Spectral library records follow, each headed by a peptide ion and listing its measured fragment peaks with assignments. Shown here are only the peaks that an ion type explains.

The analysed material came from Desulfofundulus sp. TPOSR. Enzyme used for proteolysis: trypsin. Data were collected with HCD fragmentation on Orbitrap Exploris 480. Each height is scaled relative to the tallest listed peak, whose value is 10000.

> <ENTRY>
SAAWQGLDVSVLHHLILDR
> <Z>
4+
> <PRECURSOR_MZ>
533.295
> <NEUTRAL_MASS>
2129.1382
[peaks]
131.082 <10000> [a2]
159.077 <7147> [b2]
159.093 <7184> [W immonium]
175.121 <2844> [y1]
187.109 <2019> [int. VS]
403.233 <2203> [y3]
516.315 <2678> [y4]
601.852 <9740> [y10^2]
629.399 <3001> [y5]
651.387 <4513> [y11^2]
708.908 <3390> [y12^2]
766.462 <8195> [y6]
793.962 <7816> [y14^2]
849.469 <3978> [y15-NH3^2]
903.519 <5249> [y7]
1016.591 <2194> [y8]
Probability correct: 0.99

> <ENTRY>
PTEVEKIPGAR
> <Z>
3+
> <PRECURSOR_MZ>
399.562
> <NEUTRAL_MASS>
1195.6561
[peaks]
102.056 <666> [E immonium]
155.083 <382> [int. PG]
171.114 <2474> [a2]
175.120 <3019> [y1]
181.098 <849> [b2-H2O]
199.109 <1875> [b2]
200.620 <10000> [y4^2]
203.104 <704> [int. TE-CO]
211.111 <331> [int. EV-H2O]
226.119 <1093> [int. PGA]
229.121 <899> [int. EV]
231.098 <1732> [int. TE]
240.136 <2342> [int. EK-H2O]
257.163 <450> [y5^2]
258.145 <556> [int. EK]
286.150 <380> [y3-NH3]
303.180 <3219> [y3]
310.141 <2083> [b3-H2O]
328.152 <3958> [b3]
330.167 <648> [int. TEV]
333.678 <444> [b6-H2O^2]
340.152 <478> [int. EVE-H2O]
357.216 <482> [int. VEK]
358.164 <532> [int. EVE]
376.724 <379> [y7-H2O^2]
382.221 <1517> [y4-H2O]
383.205 <4906> [y4-NH3]
390.222 <1191> [b7-H2O^2]
409.211 <461> [b4-H2O]
427.221 <3953> [b4]
435.264 <677> [y8^2]
459.209 <562> [int. TEVE]
470.297 <516> [int. VEKI]
490.781 <556> [y9-H2O^2]
499.787 <662> [y9^2]
513.317 <2832> [y5]
528.268 <1268> [a5]
538.255 <568> [b5-H2O]
550.312 <2244> [y10^2]
556.263 <5148> [b5]
684.359 <3059> [b6]
770.452 <1669> [y7]
779.428 <465> [b7-H2O]
869.519 <836> [y8]
Probability correct: 0.99

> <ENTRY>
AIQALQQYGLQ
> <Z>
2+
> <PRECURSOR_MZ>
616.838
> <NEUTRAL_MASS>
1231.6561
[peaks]
101.072 <1082> [Q immonium]
130.050 <1833> [y1-NH3]
136.077 <671> [Y immonium]
147.077 <5243> [y1]
157.134 <3068> [a2]
185.129 <1684> [b2]
242.152 <744> [y2-H2O]
260.162 <919> [y2]
313.188 <2139> [b3]
384.225 <1419> [b4]
497.309 <792> [b5]
849.451 <10000> [y7]
Probability correct: 0.99